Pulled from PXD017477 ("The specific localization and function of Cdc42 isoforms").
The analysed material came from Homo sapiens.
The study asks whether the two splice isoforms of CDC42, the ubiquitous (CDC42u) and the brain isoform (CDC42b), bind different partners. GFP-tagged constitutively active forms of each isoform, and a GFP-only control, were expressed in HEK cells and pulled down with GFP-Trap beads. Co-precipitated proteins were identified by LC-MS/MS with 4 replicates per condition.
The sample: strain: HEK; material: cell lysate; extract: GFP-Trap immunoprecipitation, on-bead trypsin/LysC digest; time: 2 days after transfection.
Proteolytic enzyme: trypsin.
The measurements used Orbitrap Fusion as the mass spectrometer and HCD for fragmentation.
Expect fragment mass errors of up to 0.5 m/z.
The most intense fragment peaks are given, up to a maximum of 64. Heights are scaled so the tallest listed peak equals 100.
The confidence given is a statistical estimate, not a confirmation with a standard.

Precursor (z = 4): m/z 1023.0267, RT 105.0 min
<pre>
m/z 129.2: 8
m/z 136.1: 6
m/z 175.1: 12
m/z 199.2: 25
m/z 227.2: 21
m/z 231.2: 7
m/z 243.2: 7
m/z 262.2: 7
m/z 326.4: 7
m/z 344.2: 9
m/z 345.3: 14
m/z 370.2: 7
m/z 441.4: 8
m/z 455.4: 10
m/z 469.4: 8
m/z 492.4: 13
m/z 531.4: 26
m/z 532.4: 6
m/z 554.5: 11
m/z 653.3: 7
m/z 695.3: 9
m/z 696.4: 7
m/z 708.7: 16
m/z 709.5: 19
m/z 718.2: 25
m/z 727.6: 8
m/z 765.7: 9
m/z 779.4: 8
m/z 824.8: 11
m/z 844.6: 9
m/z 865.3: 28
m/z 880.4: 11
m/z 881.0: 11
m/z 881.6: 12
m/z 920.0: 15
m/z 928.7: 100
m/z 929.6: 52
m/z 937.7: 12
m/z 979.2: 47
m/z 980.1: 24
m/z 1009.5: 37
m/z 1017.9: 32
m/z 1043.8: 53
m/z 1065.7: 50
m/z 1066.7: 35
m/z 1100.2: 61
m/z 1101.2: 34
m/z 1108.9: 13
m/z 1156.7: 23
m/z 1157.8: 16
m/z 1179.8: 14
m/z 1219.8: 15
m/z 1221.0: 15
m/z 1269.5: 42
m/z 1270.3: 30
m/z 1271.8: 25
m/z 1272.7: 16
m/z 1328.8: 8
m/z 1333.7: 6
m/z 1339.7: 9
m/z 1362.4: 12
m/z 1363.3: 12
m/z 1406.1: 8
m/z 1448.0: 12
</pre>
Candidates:
1) LIIDVIRNQPGNTLTEILETPATAQQEVDHATDMVSR: 0.99
Theoretical neutral mass: 4088.0848 Da
Mass error: -1.7 ppm
Matched intensity: 49%
Backbone bonds with an ion: 19 of 36
Protein match: Ras GTPase-activating-like protein IQGAP2 (IQGAP2, Q13576)
Order not shown by the fragments: I3-D4, I6-N8, P10-G11, T15-E16, P21-A22, T23-H30, A31-D33, M34-V35
What each peak is:
<pre>
m/z 129.2: 8 [unknown]
m/z 136.1: 6 [unknown]
m/z 175.1: 12 [y1]
m/z 199.2: 25 [a2]
m/z 227.2: 21 [b2]
m/z 231.2: 7 [unknown]
m/z 243.2: 7 [unknown]
m/z 262.2: 7 [y2]
m/z 326.4: 7 [unknown]
m/z 344.2: 9 [y3-NH3]
m/z 345.3: 14 [unknown]
m/z 370.2: 7 [unknown]
m/z 441.4: 8 [unknown]
m/z 455.4: 10 [b4]
m/z 469.4: 8 [b8 2+]
m/z 492.4: 13 [y4]
m/z 531.4: 26 [unknown]
m/z 532.4: 6 [unknown]
m/z 554.5: 11 [b5]
m/z 653.3: 7 [y18 3+]
m/z 695.3: 9 [unknown]
m/z 696.4: 7 [unknown]
m/z 708.7: 16 [unknown]
m/z 709.5: 19 [unknown]
m/z 718.2: 25 [b13 2+]
m/z 727.6: 8 [unknown]
m/z 765.7: 9 [unknown]
m/z 779.4: 8 [y7]
m/z 824.8: 11 [unknown]
m/z 844.6: 9 [y15 2+]
m/z 865.3: 28 [unknown]
m/z 880.4: 11 [unknown]
m/z 881.0: 11 [unknown]
m/z 881.6: 12 [unknown]
m/z 920.0: 15 [unknown]
m/z 928.7: 100 [y17 2+]
m/z 929.6: 52 [unknown]
m/z 937.7: 12 [b8]
m/z 979.2: 47 [y18 2+]
m/z 980.1: 24 [unknown]
m/z 1009.5: 37 [unknown]
m/z 1017.9: 32 [unknown]
m/z 1043.8: 53 [y19 2+]
m/z 1065.7: 50 [b9]
m/z 1066.7: 35 [b9 iso1]
m/z 1100.2: 61 [y20 2+]
m/z 1101.2: 34 [unknown]
m/z 1108.9: 13 [b20-H2O 2+]
m/z 1156.7: 23 [y21 2+]
m/z 1157.8: 16 [unknown]
m/z 1179.8: 14 [unknown]
m/z 1219.8: 15 [b11]
m/z 1221.0: 15 [unknown]
m/z 1269.5: 42 [unknown]
m/z 1270.3: 30 [unknown]
m/z 1271.8: 25 [y23 2+]
m/z 1272.7: 16 [unknown]
m/z 1328.8: 8 [unknown]
m/z 1333.7: 6 [b12]
m/z 1339.7: 9 [unknown]
m/z 1362.4: 12 [unknown]
m/z 1363.3: 12 [unknown]
m/z 1406.1: 8 [unknown]
m/z 1448.0: 12 [unknown]
</pre>